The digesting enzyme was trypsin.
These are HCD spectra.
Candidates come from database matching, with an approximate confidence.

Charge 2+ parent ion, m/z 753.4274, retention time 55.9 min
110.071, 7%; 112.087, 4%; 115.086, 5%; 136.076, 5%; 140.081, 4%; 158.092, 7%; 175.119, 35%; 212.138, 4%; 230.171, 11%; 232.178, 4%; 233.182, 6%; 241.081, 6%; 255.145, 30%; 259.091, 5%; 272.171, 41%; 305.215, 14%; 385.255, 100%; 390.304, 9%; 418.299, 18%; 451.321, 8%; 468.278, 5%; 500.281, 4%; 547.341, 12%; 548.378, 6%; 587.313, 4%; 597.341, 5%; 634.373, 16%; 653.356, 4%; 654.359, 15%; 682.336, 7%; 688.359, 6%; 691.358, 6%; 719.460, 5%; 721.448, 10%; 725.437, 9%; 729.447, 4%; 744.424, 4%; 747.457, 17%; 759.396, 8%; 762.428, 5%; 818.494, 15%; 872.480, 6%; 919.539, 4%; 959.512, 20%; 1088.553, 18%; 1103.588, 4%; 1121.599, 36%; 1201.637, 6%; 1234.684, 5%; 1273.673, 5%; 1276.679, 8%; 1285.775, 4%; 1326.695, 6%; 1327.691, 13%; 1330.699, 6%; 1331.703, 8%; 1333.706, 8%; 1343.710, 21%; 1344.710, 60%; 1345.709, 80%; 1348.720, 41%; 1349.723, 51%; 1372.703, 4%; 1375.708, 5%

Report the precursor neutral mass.
1504.840 Da, calculated as (m/z − 1.00728) × 2.

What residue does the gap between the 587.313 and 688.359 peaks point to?
The residue mass of threonine (T) is 101.048, which matches the gap of 101.046.

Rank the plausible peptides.
* [TMTpro]-LESIATSDIPR	99%

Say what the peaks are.
112.087: immonium R-NH3
158.092: y1-NH3
175.119: y1
255.145: y2-NH3
272.171: y2
305.215: whole tag
385.255: y3
390.304: a1
418.299: b1
500.281: y4
547.341: b2
587.313: y5
634.373: b3
688.359: y6
719.460: a4
729.447: b4-H2O
744.424: precursor-H2O++
747.457: b4
759.396: y7
818.494: b5
872.480: y8
919.539: b6
959.512: y9
1088.553: y10
1103.588: b8-H2O
1121.599: b8
1234.684: b9

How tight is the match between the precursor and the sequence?
Taking 753.4284 as the calculated m/z, the error equals -1.3 ppm.

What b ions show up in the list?
b1, b2, b3, b4, b5, b6, b8 and b9.